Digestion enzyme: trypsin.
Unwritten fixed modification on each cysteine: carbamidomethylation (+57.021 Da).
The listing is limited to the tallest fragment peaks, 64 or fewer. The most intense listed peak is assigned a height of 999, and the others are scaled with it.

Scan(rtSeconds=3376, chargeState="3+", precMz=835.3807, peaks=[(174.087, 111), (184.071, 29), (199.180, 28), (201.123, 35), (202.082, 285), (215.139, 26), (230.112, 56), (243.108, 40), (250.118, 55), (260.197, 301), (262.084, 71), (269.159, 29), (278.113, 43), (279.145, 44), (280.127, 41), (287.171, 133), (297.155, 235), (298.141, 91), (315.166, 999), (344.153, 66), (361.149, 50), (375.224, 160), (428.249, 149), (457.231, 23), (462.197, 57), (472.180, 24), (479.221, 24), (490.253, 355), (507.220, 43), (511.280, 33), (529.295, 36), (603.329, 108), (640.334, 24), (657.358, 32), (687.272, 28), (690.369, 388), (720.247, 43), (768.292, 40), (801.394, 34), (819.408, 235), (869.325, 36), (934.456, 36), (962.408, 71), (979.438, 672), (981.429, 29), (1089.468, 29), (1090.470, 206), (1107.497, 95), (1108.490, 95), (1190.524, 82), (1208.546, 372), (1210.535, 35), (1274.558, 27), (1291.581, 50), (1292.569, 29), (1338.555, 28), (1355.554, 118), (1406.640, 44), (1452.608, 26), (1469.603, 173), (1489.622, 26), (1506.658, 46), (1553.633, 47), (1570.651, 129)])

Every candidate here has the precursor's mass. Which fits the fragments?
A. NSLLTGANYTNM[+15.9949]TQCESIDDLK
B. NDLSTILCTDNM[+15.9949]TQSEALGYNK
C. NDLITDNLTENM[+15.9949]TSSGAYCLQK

Candidate A: NSLLTGANYTNM[+15.9949]TQCESIDDLK. The counts of b and y ions that match are 15 for A, 0 for B and 0 for C.

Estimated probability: 0.99
Interpreted peaks:
mz,ion
174.087,a2
184.071,b2-H2O
201.123,SL internal
202.082,b2
215.139,LT internal
230.112,TQ internal
243.108,GAN internal
250.118,NY-CO internal
260.197,y2
262.084,NM[+15.9949] internal
278.113,NY internal
287.171,a3
297.155,b3-H2O
298.141,b3-NH3
315.166,b3
375.224,y3
428.249,b4
457.231,IDDL internal
490.253,y4
529.295,b5
603.329,y5
640.334,b7-NH3
657.358,b7
690.369,y6
801.394,y7-H2O
819.408,y7
934.456,b9
962.408,y8-NH3
979.438,y8
1090.470,y9-NH3
1107.497,y9
1190.524,y10-H2O
1208.546,y10
1291.581,y11-CH4SO
1338.555,y11-NH3
1452.608,y12-NH3
1553.633,y13-NH3